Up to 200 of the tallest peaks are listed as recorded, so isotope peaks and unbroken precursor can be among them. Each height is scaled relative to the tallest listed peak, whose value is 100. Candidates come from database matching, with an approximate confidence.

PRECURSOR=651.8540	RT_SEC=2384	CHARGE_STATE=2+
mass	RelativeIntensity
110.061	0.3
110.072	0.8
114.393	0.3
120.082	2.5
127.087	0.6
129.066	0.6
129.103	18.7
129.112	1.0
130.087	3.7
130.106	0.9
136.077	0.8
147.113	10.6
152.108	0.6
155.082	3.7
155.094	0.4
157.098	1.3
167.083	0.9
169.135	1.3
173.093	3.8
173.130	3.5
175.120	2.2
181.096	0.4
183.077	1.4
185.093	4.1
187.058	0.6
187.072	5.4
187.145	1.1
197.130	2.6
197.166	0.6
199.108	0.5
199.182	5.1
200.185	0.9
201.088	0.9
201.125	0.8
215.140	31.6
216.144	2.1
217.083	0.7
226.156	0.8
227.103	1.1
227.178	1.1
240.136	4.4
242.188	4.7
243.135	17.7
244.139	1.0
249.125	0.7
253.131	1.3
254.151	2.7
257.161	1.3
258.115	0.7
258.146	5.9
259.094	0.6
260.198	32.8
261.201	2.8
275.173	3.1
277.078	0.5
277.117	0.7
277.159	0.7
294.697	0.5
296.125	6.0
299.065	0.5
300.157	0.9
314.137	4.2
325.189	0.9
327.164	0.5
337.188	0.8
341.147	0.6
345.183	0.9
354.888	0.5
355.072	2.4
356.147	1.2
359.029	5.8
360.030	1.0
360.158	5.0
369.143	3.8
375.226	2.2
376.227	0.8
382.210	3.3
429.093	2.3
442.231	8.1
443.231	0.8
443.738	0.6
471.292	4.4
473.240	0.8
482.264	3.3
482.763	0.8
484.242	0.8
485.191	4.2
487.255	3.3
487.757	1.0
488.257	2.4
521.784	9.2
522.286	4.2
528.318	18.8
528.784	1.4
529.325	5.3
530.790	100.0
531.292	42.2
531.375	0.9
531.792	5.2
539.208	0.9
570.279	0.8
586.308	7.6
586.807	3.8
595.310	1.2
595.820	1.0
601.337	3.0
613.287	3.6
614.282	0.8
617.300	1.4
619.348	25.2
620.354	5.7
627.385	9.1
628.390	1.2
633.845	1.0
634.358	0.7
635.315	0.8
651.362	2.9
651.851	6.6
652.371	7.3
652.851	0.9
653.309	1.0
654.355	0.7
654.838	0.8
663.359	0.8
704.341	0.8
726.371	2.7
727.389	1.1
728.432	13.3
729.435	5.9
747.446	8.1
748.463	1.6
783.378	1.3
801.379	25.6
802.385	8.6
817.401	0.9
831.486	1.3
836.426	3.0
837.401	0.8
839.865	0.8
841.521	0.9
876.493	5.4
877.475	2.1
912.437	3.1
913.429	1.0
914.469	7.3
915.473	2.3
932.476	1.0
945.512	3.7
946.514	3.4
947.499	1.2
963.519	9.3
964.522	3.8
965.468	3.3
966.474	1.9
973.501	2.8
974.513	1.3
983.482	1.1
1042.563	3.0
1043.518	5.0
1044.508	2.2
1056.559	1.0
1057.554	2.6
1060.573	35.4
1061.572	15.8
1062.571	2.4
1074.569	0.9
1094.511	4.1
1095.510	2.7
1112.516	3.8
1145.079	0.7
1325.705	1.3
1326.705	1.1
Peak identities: 147.11 = y1 +K | 260.20 = y2 +L | 375.23 = y3 +D | 619.35 = y5 +PF | 747.45 = y6 +K | 876.49 = y7 +E | 963.52 = y8 +S | 482.26 = y8^2 | 1060.57 = y9 +P | 530.79 = y9^2 | 595.31 = y10^2 +E | 243.14 = b2 +LE | 1043.52 = b9 | 129.10 = y1-18 | 130.09 = y1-17 | 242.19 = y2-18 | 601.34 = y5-18 | 945.51 = y8-18 | 1042.56 = y9-18 | 521.78 = y9-18^2 | 586.31 = y10-18^2 | 215.14 = a2 | 651.85 = precursor^2 | 157.10 = int PS-28 | 167.08 = int PS-18 | 185.09 = int PS | 199.11 = int EP-28 | 217.08 = int SE | 226.16 = int KP | 227.10 = int EP | 240.14 = int EK-18 | 258.15 = int EK | 296.13 = int EPS-18 | 314.14 = int EPS | 360.16 = int PFD | 442.23 = int PSEK | 473.24 = int PFDL | 120.08 = imm. F | 130.11 = y1-18 13C | 216.14 = a2 13C | 244.14 = b2 13C | 261.20 = y2 13C | 376.23 = y3 13C | 443.23 = int PSEK 13C | 482.76 = y8^2 13C | 522.29 = y9-18^2 13C | 531.29 = y9^2 13C | 531.79 = y9^2 13C2 | 586.81 = y10-18^2 13C | 620.35 = y5 13C | 946.51 = y8-18 13C | 964.52 = y8 13C | 1061.57 = y9 13C | 1062.57 = y9 13C2
Ranking: {"LEPSEKPFDLK": "firm"}
Calculated monoisotopic mass: 1301.6867 Da
Mass error: +5.2 ppm
Share of listed intensity explained: 64%
Cleavages seen: 9 of 10
Protein match: Coatomer subunit gamma-1 (COPG1, Q9Y678)
Residues: 567-577
Taxon: Homo sapiens
Neutral mass: 1301.693 Da

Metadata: Source organism: Homo sapiens. Fragmentation used: HCD.